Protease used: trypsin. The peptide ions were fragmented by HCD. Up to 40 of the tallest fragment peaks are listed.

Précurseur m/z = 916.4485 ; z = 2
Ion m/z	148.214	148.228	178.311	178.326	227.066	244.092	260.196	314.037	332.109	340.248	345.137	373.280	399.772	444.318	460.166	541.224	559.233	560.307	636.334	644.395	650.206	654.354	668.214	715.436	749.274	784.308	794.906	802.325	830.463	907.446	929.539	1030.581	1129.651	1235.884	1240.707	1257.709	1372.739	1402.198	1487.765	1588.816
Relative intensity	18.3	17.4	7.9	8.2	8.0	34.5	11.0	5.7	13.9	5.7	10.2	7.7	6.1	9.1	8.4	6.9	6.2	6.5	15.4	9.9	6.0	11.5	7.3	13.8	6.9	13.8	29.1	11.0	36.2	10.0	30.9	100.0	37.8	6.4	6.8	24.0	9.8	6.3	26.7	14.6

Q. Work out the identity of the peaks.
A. y(2) (260.196), y(3) (373.280), y(4) (444.318), y(6) (644.395), y(7) (715.436), y(8) (830.463), y(9) (929.539), y(10) (1030.581), y(11) (1129.651), y(12) (1257.709), y(13) (1372.739), y(14) (1487.765), y(15) (1588.816), y(15)++ (794.906), b(2) (244.092), b(3) (345.137), b(4) (460.166), b(7) (802.325), b(2)-NH3 (227.066), b(7)-H2O (784.308), prec-H2O++ (907.446), internal TDD (332.109)

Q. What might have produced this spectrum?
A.
  DQTDDQVTVDAAEAILK (confidence 99%)

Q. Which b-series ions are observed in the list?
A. b2, b3, b4 and b7.

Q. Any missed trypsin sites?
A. No, none.

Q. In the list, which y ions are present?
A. y2, y3, y4, y6, y7, y8, y9, y10, y11, y12, y13, y14 and y15.